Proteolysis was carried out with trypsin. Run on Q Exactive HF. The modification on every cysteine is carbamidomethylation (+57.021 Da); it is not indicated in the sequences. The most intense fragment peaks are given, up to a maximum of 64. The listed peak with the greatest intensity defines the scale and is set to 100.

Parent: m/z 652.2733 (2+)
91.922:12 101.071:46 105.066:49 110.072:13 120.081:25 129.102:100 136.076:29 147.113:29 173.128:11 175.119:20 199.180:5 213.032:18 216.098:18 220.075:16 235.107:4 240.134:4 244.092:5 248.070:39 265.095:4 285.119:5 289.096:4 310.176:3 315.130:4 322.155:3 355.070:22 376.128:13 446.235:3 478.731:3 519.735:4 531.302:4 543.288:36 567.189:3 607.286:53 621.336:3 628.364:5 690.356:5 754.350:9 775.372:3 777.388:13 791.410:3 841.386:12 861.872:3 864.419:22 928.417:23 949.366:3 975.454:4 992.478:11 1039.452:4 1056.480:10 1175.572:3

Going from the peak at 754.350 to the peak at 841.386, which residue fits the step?
The separation is 87.036, consistent with serine (S) at residue mass 87.032.

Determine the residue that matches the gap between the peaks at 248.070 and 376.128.
A gap of 128.058 fits glutamine (Q), residue mass 128.059.

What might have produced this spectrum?
SCQSSFPSTM(+15.99)R
Conf.: confident, 99%

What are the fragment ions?
y1 +R 175.119; y2 +M(+15.99) 322.155; y5 +PST 607.286; y6 +F 754.350; y7 +S 841.386; y8 +S 928.417; y9 +Q 1056.480; b2 +SC 248.070; b3 +Q 376.128; y4-CH4SO 446.235; y5-CH4SO 543.288; y6-CH4SO 690.356; y7-CH4SO 777.388; y8-CH4SO 864.419; y9-CH4SO 992.478; y9-NH3 1039.452; y9-H2O++ 519.735; a2 220.075; Imm-Q 101.071; Imm-F 120.081

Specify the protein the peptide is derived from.
Chromosome 6 open reading frame 58 (C6orf58, A0A452EIP5), residues 175 to 185 (shared; other genes: 3).

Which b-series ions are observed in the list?
b2 and b3.

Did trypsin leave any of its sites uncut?
Missed sites: 0.

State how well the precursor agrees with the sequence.
Since the calculated m/z is 652.2739, the error works out to -0.9 ppm.